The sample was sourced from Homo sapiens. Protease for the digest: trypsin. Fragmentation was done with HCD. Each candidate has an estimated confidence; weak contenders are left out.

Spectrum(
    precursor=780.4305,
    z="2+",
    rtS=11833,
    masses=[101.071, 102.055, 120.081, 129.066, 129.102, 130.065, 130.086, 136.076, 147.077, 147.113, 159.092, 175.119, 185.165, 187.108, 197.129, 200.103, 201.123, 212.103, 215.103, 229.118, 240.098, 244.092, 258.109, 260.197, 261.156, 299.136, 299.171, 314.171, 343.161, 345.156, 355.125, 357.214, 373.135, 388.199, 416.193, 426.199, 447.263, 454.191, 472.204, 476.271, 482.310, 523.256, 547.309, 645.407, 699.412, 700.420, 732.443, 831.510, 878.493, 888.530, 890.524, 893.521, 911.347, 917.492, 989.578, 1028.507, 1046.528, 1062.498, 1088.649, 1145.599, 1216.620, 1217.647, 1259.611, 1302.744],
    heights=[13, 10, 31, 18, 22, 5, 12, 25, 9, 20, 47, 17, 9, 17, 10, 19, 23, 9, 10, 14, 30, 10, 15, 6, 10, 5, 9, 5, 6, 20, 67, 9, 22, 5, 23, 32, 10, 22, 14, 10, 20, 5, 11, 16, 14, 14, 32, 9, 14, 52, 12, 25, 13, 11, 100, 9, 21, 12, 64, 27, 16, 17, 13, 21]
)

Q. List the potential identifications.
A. EQDVVTGVSPLLFR - 99%

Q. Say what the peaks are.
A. 101.07: Imm-Q, 102.06: a1, 120.08: Imm-F, 175.12: y1, 187.11: internal VS, 201.12: internal VT, 215.10: internal DV, 240.10: b2-H2O, 244.09: internal QD, 258.11: b2, 314.17: internal DVV, 343.16: internal QDV, 355.13: b3-H2O, 357.21: internal VVTG, 373.14: b3, 454.19: b4-H2O, 472.20: b4, 645.41: y5, 732.44: y6, 831.51: y7, 888.53: y8, 989.58: y9, 1088.65: y10, 1302.74: y12

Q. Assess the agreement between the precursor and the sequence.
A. The calculated m/z comes out at 780.4250, for an error of +7.0 ppm.

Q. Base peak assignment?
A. Identity of m/z 989.578: y9 - the last 9 residues (TGVSPLLFR), charge 1+.